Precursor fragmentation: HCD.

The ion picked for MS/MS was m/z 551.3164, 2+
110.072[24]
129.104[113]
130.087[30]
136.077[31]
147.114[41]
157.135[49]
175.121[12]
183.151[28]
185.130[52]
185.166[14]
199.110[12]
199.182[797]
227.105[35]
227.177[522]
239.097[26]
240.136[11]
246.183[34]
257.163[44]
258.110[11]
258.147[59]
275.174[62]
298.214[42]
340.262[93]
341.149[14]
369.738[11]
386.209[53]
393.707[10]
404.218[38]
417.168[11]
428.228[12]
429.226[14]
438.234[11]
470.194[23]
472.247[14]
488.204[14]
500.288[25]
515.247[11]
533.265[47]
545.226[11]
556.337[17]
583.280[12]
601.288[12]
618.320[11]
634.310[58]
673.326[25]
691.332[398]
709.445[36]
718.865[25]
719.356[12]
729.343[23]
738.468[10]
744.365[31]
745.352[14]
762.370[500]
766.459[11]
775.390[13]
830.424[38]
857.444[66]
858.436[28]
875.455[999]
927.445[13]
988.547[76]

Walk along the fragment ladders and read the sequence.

The precursor is at m/z 551.3164, its charge is 2+, and its neutral mass is 1100.618 Da.

The y-ion series, read from the C-terminus, with a start of 19.018 (water plus a proton):
y1 147.114: +128.096 = K
y2 275.174: +128.060 = Q
y3 404.218: +129.044 = E
y4 533.265: +129.047 = E
y5 634.310: +101.045 = T
y6 691.332: +57.022 = G
y7 762.370: +71.038 = A
y8 875.455: +113.085 = L/I
y9 988.547: +113.092 = L/I
Remaining mass between the last y ion and MH+: 113.08 = L/I

The b ladder begins at 1.007 (a proton) and is read from the N-terminus:
b2 227.177: +226.170 = a mass that would fit L/I + L/I
b3 340.262: +113.085 = L/I

Calculated mass 1100.608 Da; matched peptide IILAGTEEQK. Note that the steps do not separate L from I.

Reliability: 99%
Ion assignments:
129.104,y1-H2O
130.087,y1-NH3
147.114,y1
157.135,int. LA-CO
185.130,int. LA
199.182,a2
227.177,b2
257.163,y2-H2O
258.110,int. EQ
258.147,y2-NH3
275.174,y2
298.214,int. ILA
340.262,b3
386.209,y3-H2O
404.218,y3
417.168,int. GTEE
429.226,y8-H2O++
438.234,y8++
488.204,int. TEEQ
515.247,y4-H2O
533.265,y4
634.310,y5
673.326,y6-H2O
691.332,y6
744.365,y7-H2O
762.370,y7
857.444,y8-H2O
858.436,y8-NH3
875.455,y8
988.547,y9